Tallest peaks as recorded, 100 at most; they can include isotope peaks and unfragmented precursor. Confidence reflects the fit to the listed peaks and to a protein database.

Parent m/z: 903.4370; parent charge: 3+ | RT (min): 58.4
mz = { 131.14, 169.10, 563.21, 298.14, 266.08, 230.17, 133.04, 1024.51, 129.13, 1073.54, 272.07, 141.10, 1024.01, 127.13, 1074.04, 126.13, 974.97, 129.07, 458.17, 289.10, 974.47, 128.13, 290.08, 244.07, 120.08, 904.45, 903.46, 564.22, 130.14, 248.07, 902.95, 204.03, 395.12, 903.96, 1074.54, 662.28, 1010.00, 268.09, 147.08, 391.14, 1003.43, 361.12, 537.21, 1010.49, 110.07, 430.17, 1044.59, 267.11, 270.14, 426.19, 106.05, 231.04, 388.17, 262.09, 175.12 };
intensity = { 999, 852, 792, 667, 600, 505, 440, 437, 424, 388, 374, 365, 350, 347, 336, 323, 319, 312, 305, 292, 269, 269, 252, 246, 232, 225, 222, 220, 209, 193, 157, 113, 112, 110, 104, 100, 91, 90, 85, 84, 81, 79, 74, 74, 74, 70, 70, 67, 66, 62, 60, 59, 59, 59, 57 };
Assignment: FTC(+57.02)QVTHEGSTVEK(+229.16)NVVPAEC(+57.02)S - 0.90
Calculated mass: 2707.2785 Da; Share of listed intensity explained: 68%; Cleavages seen: 8 of 21; Residues whose order the peaks leave open: F1-Q4, V5-E8, G9-N15, P18-A19
Peak assignments: 106.05 = y1; 266.08 = y2; 395.12 = y3; 563.21 = y5; 662.28 = y6; 537.21 = b4; 1003.43 = b8; 974.47 = b15 2+; 1024.01 = b16 2+; 1073.54 = b17 2+; 248.07 = y2-H2O; 391.14 = b3-H2O; 298.14 = int PAE; 361.12 = int AEC(+57.02); 388.17 = int C(+57.02)QV; 458.17 = int PAEC(+57.02); 110.07 = imm(H); 120.08 = imm(F); 133.04 = imm(C(cam)); 230.17 = tag ion; 126.13 = reporter ion; 127.13 = reporter ion; 128.13 = reporter ion; 129.13 = reporter ion; 130.14 = reporter ion; 131.14 = reporter ion; 564.22 = y5 isotope; 974.97 = b15 2+ isotope; 1024.51 = b16 2+ isotope; 1074.04 = b17 2+ isotope; 1074.54 = b17 2+ 2nd isotope

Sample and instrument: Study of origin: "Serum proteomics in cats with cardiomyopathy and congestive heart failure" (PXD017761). Species sampled: Felis catus. Experimental condition: material: serum. Protein digestion was performed with trypsin. Spectra were acquired on Q Exactive.